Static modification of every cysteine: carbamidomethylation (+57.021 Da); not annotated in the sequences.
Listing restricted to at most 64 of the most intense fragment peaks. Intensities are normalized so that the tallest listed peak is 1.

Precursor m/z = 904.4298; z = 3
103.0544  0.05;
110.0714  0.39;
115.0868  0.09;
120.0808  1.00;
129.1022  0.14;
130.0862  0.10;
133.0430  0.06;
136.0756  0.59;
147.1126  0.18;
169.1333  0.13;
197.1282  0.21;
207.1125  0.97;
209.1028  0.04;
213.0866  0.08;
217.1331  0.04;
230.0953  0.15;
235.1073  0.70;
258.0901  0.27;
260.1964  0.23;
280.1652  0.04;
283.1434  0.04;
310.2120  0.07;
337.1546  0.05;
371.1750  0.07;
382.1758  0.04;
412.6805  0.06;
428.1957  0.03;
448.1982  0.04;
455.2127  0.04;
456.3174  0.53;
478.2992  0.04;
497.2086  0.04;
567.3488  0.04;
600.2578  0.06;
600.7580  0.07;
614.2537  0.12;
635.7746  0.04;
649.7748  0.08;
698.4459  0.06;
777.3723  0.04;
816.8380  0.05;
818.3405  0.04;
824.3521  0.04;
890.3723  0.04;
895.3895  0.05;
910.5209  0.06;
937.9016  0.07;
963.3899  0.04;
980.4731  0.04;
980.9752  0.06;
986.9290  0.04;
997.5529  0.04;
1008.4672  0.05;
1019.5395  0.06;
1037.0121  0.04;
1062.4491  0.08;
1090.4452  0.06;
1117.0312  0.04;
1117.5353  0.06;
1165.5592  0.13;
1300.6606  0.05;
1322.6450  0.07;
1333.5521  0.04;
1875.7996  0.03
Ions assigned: -
Proposed peptide: no reliable match
Neutral mass: 2710.268 Da

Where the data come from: The analysed material came from Mus musculus. Sample conditions: strain: CD1; material: plasma; extract: heparin-bound fraction; health: normal pancreas. The proteins had been digested by trypsin. Analysis was carried out on Q Exactive.